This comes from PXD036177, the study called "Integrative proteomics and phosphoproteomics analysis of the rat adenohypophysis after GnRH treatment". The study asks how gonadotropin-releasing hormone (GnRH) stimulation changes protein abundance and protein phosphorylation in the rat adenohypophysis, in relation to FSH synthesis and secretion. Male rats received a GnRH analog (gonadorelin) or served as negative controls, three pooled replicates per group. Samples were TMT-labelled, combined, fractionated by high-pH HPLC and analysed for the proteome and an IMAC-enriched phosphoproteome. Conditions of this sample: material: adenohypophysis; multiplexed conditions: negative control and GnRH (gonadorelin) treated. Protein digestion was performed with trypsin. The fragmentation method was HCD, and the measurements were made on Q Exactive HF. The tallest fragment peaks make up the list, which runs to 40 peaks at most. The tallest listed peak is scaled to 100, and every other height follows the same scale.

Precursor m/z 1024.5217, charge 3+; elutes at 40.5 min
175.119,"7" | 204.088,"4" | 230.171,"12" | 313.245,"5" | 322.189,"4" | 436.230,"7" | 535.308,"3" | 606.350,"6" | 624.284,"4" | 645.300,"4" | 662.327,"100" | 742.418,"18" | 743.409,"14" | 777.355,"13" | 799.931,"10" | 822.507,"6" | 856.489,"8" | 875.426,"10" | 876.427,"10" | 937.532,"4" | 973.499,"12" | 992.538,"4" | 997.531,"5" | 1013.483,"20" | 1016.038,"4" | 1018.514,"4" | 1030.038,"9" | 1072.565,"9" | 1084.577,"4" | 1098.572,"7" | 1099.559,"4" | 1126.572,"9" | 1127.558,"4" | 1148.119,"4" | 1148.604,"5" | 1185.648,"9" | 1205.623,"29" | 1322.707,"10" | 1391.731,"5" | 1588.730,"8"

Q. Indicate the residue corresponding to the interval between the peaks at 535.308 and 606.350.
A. A residue mass of 71.037, that of alanine (A), matches the observed gap of 71.042.

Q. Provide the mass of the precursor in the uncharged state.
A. 3070.543 Da, obtained as 3 × (m/z − 1.00728).

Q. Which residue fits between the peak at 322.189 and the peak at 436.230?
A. The gap is 114.041, which matches asparagine (N), residue mass 114.043.

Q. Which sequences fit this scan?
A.
1. [+229.1629]-GTFAHLSELHC[+47.9847]DK[+229.1629]LHVDPENFR [0.90]

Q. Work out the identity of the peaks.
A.
- 175.119: y1
- 230.171: whole tag
- 322.189: y2
- 436.230: y3
- 535.308: b3
- 606.350: b4
- 624.284: int(C[+47.9847]DK[+229.1629])
- 645.300: y5-NH3
- 662.327: y5
- 742.418: y10++
- 743.409: b5
- 777.355: y6
- 799.931: y11++
- 856.489: b6
- 875.426: y12++
- 876.427: y7
- 973.499: b13++
- 1013.483: y8
- 1018.514: parent-H2O+++
- 1030.038: b14++
- 1072.565: b8
- 1098.572: b15++
- 1126.572: y9
- 1185.648: b9
- 1205.623: b17++
- 1322.707: b10
- 1588.730: b12

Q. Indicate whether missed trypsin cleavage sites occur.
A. Count: 1. Location: after K13.